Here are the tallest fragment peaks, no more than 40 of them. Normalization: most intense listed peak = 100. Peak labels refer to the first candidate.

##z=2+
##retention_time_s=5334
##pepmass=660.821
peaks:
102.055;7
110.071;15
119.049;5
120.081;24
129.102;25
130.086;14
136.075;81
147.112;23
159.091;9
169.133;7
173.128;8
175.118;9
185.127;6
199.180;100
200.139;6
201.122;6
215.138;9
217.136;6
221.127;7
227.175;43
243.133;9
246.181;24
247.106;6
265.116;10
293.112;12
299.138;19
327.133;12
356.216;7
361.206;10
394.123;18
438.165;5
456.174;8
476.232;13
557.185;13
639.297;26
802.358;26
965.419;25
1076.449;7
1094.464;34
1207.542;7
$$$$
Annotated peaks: 147.112 (y1 +K), 246.181 (y2 +V), 361.206 (y3 +D), 476.232 (y4 +D), 639.297 (y5 +Y), 802.358 (y6 +Y), 965.419 (y7 +Y), 1094.464 (y8 +E), 1207.542 (y9 +L), 227.175 (b2 +LL), 356.216 (b3 +E), 129.102 (y1-18), 130.086 (y1-17), 1076.449 (y8-18), 199.180 (a2), 215.138 (internal LE-28), 243.133 (internal LE), 265.116 (internal EY-28), 293.112 (internal EY), 299.138 (internal YY-28), 327.133 (internal YY), 394.123 (internal YDD), 438.165 (internal EYY-18), 456.174 (internal EYY), 557.185 (internal YYDD), 102.055 (immonium E), 136.075 (immonium Y)
Best hit: LLEYYYDDVK
Confidence in the match: firm, 99%
Not ruled out: none close
Formula: C63H89N11O20
Calculated monoisotopic mass: 1319.6285 Da
Matched intensity: 84%
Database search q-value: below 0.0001
Protein match: Long-chain-fatty-acid--CoA ligase (MEDL_50360, A0A8S3U202)
Protein positions: 65-74
Taxon: Mytilus edulis
Precursor neutral mass: 1319.627 Da

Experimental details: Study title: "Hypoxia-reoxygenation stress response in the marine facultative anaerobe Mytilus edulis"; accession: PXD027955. organism=Mytilus edulis. Sample details: material: digestive gland mitochondria; extract: phosphoprotein enrichment; treatment: normoxic control. Cleavage enzyme: trypsin. Run on Q Exactive.